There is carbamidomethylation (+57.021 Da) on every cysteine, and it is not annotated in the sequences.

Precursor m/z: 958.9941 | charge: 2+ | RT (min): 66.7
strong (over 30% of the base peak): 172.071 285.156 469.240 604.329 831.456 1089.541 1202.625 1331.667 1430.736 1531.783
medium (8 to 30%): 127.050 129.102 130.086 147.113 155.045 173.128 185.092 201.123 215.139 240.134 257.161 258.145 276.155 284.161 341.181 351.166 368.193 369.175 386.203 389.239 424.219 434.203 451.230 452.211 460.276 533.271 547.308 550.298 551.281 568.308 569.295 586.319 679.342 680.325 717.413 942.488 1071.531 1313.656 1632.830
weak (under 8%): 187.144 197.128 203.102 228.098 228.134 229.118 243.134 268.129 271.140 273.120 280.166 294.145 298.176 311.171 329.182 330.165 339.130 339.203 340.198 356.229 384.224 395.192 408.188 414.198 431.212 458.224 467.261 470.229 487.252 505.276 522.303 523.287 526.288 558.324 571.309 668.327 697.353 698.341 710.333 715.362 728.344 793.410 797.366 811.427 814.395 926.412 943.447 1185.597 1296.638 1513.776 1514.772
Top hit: GNLTTVELEENLGSALEK, 99%
Theoretical neutral mass: 1915.9739 Da
Intensity explained: 76%
Bonds covered: 15 of 17
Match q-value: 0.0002
Peak annotations: 147.113 = y1 +K, 276.155 = y2 +E, 389.239 = y3 +L, 460.276 = y4 +A, 547.308 = y5 +S, 604.329 = y6 +G, 717.413 = y7 +L, 831.456 = y8 +N, 1089.541 = y10 +EE, 1202.625 = y11 +L, 1331.667 = y12 +E, 1430.736 = y13 +V, 1531.783 = y14 +T, 1632.830 = y15 +T, 172.071 = b2 +GN, 285.156 = b3 +L, 386.203 = b4 +T, 487.252 = b5 +T, 586.319 = b6 +V, 715.362 = b7 +E, 1313.656 = b12, 129.102 = y1-H2O, 130.086 = y1-NH3, 258.145 = y2-H2O, 942.488 = y9-H2O, 1071.531 = y10-H2O, 1185.597 = y11-NH3, 1513.776 = y14-H2O, 155.045 = b2-NH3, 268.129 = b3-NH3, 368.193 = b4-H2O, 369.175 = b4-NH3, 469.240 = b5-H2O, 470.229 = b5-NH3, 568.308 = b6-H2O, 569.295 = b6-NH3, 697.353 = b7-H2O, 698.341 = b7-NH3, 1296.638 = b12-NH3, 257.161 = a3, 558.324 = a6, 173.128 = internal TV-CO, 185.092 = internal TT-H2O, 187.144 = internal LT-CO, 197.128 = internal LT-H2O, 201.123 = internal TV, 203.102 = internal TT, 215.139 = internal LT, 228.134 = internal NL, 229.118 = internal VE, 243.134 = internal EL, 311.171 = internal NLT-H2O, 329.182 = internal NLT, 330.165 = internal TVE, 414.198 = internal ENLG, 431.212 = internal TTVE, 1514.772 = y14-H2O iso1

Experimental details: The proteins were cleaved with trypsin. The instrument was Orbitrap Exploris 480, and the fragmentation method was HCD.